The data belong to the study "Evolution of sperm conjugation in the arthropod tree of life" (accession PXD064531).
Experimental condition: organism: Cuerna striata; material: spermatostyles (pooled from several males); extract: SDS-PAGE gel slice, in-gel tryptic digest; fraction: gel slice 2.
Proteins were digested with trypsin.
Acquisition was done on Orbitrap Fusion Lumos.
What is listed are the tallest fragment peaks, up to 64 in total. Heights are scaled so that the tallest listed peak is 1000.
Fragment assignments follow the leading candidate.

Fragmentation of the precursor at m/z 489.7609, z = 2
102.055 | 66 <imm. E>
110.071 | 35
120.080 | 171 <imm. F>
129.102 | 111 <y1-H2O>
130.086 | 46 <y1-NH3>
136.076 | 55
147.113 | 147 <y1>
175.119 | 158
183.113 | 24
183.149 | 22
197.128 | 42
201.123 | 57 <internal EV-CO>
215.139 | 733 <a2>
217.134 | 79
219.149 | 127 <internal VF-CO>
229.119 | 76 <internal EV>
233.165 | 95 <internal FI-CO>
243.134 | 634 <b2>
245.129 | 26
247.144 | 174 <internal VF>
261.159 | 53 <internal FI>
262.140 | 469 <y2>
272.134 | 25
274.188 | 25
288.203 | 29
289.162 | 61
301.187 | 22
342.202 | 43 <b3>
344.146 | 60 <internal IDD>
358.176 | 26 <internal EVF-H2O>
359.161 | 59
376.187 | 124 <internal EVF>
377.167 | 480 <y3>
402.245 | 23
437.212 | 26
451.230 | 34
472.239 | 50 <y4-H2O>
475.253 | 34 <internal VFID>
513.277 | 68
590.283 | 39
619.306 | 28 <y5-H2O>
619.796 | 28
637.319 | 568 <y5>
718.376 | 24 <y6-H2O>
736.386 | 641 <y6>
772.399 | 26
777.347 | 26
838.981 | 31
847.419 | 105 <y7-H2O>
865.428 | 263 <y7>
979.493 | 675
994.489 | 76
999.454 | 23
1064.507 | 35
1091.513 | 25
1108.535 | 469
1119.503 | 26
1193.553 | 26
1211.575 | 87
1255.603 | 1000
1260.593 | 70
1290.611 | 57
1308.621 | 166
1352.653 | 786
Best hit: LEVFIDDK
Estimated confidence: 0.99
Formula: C45H71N9O15; Calculated monoisotopic mass: 977.5070 Da; Mass error: +0.3 ppm; Matched intensity: 55%; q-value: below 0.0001; Source protein: NADH-ubiquinone oxidoreductase 75 kDa subunit, mitochondrial (g.22926, A0A1B6ERQ3); Position in protein: 30-37